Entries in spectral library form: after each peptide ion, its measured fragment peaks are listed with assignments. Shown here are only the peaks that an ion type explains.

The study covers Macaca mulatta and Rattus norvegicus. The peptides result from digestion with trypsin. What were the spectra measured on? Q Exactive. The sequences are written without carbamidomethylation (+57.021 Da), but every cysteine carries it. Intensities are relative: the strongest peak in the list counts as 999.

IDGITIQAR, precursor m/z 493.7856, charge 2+
{74.060, 22} = imm T
{84.045, 56} = imm Q-NH3
{86.097, 999} = imm L/I
{88.040, 21} = imm D
{101.071, 28} = imm Q
{112.087, 11} = imm R-NH3
{143.117, 78} = int GI-CO
{158.092, 26} = y1-NH3+
{171.112, 24} = int GI
{175.119, 96} = y1+
{187.144, 34} = int IT-CO
{201.123, 129} = a2+
{215.139, 36} = int IT
{229.118, 160} = b2+
{246.156, 25} = y2+
{258.145, 31} = a3+
{286.138, 170} = b3+
{343.196, 12} = int TIQ
{357.187, 33} = y3-NH3+
{374.212, 57} = y3+
{487.297, 78} = y4+
{588.344, 493} = y5+
{701.434, 40} = y6+
{758.450, 302} = y7+
{855.458, 12} = y8-H2O+
{873.476, 227} = y8+
Match probability: 0.99